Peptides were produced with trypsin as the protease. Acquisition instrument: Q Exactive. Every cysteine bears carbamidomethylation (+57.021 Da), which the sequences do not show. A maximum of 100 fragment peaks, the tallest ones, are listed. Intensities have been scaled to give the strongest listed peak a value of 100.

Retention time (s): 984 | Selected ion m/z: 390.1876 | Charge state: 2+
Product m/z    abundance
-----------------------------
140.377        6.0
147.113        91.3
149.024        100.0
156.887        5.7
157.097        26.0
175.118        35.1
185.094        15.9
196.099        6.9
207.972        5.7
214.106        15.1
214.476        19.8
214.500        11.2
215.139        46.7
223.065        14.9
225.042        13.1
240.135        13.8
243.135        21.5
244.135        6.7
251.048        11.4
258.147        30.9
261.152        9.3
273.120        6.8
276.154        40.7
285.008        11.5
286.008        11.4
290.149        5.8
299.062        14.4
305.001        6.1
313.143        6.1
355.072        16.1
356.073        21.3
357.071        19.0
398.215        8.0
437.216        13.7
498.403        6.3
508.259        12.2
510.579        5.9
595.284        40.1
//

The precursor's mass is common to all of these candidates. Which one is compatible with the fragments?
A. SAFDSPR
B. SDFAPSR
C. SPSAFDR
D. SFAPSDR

Answer: C

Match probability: 99%
Assignments: {"175.118": "y1", "290.149": "y2", "437.216": "y3", "508.259": "y4", "595.284": "y5", "185.094": "b2", "273.120": "y2-NH3", "157.097": "a2", "244.135": "a3"}